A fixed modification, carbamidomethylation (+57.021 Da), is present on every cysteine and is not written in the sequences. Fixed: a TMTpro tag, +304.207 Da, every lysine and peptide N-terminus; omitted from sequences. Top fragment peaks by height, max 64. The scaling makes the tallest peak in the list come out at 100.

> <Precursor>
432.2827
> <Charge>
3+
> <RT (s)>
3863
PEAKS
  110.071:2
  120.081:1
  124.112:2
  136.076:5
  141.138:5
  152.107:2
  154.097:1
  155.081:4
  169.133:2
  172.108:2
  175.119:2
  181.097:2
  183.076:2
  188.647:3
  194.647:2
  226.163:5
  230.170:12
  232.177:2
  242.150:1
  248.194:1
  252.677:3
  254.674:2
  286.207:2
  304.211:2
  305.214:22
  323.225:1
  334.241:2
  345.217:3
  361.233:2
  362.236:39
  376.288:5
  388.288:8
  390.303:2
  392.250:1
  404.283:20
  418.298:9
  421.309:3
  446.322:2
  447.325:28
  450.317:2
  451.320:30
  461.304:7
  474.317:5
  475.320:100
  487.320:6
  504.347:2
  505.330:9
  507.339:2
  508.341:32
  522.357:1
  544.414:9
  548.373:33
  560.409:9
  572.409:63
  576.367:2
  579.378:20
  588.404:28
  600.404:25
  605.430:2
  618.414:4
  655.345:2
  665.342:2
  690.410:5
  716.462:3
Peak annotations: y1++ 226.16; internal IQ 242.15; y2++ 254.67; cleaved tag 305.21; a1 334.24; b1 362.24; a2 447.33; y1 451.32; b2 475.32; y2 508.34; a3 560.41; y3 579.38; b3 588.40; y4-NH3 690.41; b4 716.46
Best candidate: GLIQAGK (confidence 95%)
PTMs: only the fixed ones
Elemental formula: C46[13C]14H105N11[15N]4O15
Precursor error: -0.2 ppm
Explained intensity: 53%
Bond coverage: 6 of 6
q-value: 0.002
Protein match: Pyrroline-5-carboxylate reductase 3 (Pycr3, Q9DCC4)
Position in protein: 26-32
Taxon: Mus musculus
Precursor neutral mass: 1293.826 Da

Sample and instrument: This one is from Mus musculus. Recorded for this sample: material: chondrocytes; extract: total protein (unenriched); fraction: 04. Digested with trypsin. Acquisition instrument: Orbitrap Fusion Lumos.